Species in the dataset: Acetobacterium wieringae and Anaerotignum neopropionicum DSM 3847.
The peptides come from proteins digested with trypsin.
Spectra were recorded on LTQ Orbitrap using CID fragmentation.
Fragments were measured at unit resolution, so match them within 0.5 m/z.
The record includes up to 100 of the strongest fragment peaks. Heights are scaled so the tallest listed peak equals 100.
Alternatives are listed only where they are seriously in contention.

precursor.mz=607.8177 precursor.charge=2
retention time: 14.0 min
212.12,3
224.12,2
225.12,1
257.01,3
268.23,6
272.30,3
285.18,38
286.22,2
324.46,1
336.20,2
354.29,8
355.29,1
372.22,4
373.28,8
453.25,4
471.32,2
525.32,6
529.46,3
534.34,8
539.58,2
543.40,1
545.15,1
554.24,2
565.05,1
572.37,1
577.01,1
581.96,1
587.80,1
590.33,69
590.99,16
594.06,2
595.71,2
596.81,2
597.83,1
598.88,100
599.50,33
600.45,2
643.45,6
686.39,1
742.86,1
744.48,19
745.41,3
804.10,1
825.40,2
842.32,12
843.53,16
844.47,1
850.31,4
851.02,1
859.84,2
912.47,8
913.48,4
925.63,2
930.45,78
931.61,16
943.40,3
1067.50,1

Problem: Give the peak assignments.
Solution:
prec-H2O^2: 598.88
y9: 930.45
b2: 285.18
y7: 744.48
y8: 843.53
y9 13C: 931.61
b8: 842.32
b3-H2O: 354.29
y10^2: 534.34
y9-H2O: 912.47
y3: 373.28
y10-H2O^2: 525.32
y6: 643.45
b3: 372.22
b4-H2O: 453.25
y7 13C: 745.41
y2: 272.30
b9: 943.40
y5: 529.46
b4: 471.32
y8 13C: 844.47
b5: 572.37
b6: 686.39

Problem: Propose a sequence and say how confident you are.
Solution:
1. FHSVTNGVTPR (confidence 99%)